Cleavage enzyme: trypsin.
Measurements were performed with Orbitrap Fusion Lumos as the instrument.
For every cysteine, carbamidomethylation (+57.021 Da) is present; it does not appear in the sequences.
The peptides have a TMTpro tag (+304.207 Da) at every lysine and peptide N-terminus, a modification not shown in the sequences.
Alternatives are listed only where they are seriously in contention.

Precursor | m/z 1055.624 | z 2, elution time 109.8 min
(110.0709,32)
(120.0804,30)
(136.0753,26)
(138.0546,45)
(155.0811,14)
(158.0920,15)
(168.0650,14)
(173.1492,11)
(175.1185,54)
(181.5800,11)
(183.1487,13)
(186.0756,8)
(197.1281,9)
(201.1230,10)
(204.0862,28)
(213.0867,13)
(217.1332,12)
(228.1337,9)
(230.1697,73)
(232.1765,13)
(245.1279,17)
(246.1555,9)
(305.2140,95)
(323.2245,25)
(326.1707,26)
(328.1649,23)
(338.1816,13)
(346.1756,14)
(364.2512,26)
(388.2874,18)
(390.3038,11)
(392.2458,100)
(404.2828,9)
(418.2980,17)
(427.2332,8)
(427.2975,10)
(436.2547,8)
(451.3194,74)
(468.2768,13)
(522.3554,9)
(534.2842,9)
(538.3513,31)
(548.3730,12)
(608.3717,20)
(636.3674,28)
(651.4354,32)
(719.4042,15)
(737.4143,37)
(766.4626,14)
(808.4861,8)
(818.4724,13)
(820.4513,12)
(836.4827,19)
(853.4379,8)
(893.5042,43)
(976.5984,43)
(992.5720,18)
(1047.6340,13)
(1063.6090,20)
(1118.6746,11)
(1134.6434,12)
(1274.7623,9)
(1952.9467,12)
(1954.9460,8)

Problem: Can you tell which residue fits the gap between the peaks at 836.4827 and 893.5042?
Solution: For a gap of 57.0215, the match is glycine (G), with residue mass 57.0215.

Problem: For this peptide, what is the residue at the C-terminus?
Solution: Lysine [K].

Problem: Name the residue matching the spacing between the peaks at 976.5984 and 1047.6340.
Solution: Difference 71.0356, in line with alanine (A) (residue mass 71.0371).

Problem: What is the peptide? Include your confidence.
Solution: SPFTVGVAAPLDLSK (99%)

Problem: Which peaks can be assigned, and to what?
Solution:
451.3194  y1
538.3513  y2
651.4354  y3
766.4626  y4
976.5984  y6
1047.6340  y7
1118.6746  y8
1274.7623  y10
392.2458  b1
636.3674  b3
737.4143  b4
836.4827  b5
893.5042  b6
992.5720  b7
1063.6090  b8
1134.6434  b9
719.4042  b4-H2O
818.4724  b5-H2O
364.2512  a1
608.3717  a3
808.4861  a5
201.1230  int(TV)
217.1332  int(PF-CO)
228.1337  int(GVA)
245.1279  int(PF)
326.1707  int(PLD)
328.1649  int(PFT-H2O)
346.1756  int(PFT)
120.0804  immonium F
305.2140  whole tag